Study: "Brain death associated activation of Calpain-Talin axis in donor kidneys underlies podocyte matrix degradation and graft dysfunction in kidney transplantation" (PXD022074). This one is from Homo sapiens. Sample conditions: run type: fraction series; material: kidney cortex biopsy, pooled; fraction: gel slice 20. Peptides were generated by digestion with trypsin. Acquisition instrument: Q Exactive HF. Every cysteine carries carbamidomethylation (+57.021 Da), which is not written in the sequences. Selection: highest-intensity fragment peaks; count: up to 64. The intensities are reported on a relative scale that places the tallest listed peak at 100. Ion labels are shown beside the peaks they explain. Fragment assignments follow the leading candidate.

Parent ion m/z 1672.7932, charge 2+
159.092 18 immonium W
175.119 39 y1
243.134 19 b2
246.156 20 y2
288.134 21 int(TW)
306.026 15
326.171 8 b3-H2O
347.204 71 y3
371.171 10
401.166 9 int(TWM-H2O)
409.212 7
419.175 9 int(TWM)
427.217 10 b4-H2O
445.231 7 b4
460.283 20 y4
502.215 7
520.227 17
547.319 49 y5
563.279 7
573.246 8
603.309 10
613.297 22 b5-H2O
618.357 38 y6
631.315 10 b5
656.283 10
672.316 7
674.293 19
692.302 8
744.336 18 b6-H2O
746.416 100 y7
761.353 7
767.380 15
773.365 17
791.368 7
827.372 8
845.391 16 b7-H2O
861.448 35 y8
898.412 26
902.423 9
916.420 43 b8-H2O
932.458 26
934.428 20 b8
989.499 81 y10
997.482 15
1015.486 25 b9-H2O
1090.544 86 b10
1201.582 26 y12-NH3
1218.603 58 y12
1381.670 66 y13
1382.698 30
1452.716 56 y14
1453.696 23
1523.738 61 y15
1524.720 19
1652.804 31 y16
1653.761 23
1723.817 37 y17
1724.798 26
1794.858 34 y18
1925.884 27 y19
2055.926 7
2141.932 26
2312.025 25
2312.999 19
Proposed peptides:
#1 LETTWMTAVGLSEMAAEAAYQTGADQASITAR - 0.98
Modified residues: none
Formula: C142H226N38O51S2
Error: +0.5 ppm
Intensity explained: 72%
Bond coverage: 22 of 31
Protein match: Diablo IAP-binding mitochondrial protein (DIABLO, Q9NR28)
Neutral mass: 3343.572 Da